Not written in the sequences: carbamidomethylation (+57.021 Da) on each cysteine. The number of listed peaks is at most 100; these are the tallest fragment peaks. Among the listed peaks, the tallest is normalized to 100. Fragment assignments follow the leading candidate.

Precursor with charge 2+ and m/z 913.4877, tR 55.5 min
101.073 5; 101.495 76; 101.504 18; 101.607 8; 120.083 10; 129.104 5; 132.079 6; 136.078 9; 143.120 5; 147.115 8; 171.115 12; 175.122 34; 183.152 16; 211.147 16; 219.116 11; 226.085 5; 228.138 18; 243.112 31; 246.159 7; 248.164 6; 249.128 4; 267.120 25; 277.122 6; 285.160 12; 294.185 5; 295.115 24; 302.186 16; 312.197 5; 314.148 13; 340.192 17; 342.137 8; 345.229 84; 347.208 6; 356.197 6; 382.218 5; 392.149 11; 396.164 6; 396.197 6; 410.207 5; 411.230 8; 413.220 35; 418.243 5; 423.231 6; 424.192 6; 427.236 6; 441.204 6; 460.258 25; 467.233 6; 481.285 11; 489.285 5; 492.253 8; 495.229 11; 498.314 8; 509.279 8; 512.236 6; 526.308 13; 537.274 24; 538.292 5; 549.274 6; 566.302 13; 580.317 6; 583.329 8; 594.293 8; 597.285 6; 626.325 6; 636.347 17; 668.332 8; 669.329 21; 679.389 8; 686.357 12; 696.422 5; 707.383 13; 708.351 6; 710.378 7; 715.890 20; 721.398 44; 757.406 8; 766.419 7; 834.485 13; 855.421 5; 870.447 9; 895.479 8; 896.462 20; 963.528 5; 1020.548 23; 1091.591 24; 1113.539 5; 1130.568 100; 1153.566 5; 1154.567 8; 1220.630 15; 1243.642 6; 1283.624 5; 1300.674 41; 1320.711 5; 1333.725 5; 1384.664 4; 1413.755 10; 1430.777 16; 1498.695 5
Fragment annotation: 147.115 -> y1 +K; 423.231 -> y3 +FE; 537.274 -> y4 +N; 636.347 -> y5 +V; 707.383 -> y6 +A; 870.447 -> y7 +Y; 1130.568 -> y9 +PY; 1300.674 -> y11 +GI; 1413.755 -> y12 +I; 171.115 -> b2 +VA; 285.160 -> b3 +N; 413.220 -> b4 +Q; 526.308 -> b5 +I; 583.329 -> b6 +G; 129.104 -> y1-H2O; 1113.539 -> y9-NH3; 396.197 -> b4-NH3; 509.279 -> b5-NH3; 566.302 -> b6-NH3; 679.389 -> b7-NH3; 143.120 -> a2; 498.314 -> a5; 314.148 -> internal ANQ; 356.197 -> internal NQI; 424.192 -> internal PYY; 427.236 -> internal ANQI; 495.229 -> internal PYYA; 101.073 -> Imm-Q; 120.083 -> Imm-F; 136.078 -> Imm-Y
Proposed sequence: VANQIGIPYYAVNFEK
Probability: 0.99
Other possibilities: none
Modified residues: none | Elemental formula: C86H128N20O24 | Calculated monoisotopic mass: 1824.9410 Da | Matched intensity: 32% | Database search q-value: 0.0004 | From protein: tRNA-specific 2-thiouridylase MnmA (mnmA, A0A1D2KJ03) | Protein positions: 64-79 | Organism: Brochothrix thermosphacta | Measured neutral mass: 1824.961 Da

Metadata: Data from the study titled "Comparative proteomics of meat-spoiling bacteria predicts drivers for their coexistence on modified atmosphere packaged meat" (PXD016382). Experimental condition: material: bacterial cells; medium: meat simulation medium; time: exponential growth phase. Proteolysis: trypsin. Spectra were recorded on Q Exactive HF-X using HCD fragmentation.